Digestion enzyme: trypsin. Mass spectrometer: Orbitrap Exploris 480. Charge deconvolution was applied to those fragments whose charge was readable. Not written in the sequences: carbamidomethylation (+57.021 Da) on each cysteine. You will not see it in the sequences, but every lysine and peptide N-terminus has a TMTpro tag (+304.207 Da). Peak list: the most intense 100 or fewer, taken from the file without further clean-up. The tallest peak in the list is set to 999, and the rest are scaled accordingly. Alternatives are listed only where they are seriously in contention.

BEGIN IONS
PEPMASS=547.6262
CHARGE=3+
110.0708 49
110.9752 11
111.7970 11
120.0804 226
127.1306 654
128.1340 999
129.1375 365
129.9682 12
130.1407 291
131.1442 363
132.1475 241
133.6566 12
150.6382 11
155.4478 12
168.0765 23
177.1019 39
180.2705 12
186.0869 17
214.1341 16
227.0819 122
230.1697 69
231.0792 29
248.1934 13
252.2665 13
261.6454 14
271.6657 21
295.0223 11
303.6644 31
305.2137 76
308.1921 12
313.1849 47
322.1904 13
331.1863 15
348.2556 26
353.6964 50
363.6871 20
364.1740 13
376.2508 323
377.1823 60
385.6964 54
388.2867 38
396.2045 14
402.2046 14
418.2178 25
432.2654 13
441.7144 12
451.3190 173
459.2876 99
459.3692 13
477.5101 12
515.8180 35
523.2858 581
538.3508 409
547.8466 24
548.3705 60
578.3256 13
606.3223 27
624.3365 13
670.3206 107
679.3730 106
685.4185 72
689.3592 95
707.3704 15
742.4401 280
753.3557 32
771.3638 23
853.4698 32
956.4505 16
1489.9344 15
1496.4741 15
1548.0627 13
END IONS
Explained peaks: y1 451.32; y2 538.35; y3 685.42; y4 742.44; b1 376.25; b2 523.29; b3 670.32; b4 771.36; b6 956.45; y5-NH3 853.47; b2-CH4SO 459.29; b3-CH4SO 606.32; b4-CH4SO 707.37; b4-H2O 753.36; a1 348.26; int QG 186.09; immonium F 120.08; tag ion 305.21; tag reporter 127.13; tag reporter 128.13; tag reporter 129.14; tag reporter 130.14; tag reporter 131.14; tag reporter 132.15
Match: AM(ox)M(ox)TQGFSK [99%]
Modified residues: oxidation on M2 and oxidation on M3
Theoretical neutral mass: 1639.8559 Da
Precursor error: +0.5 ppm
Backbone bonds with an ion: 8 of 8
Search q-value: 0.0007
Observed mass: 1639.857 Da
Order not fixed by the main ion series: none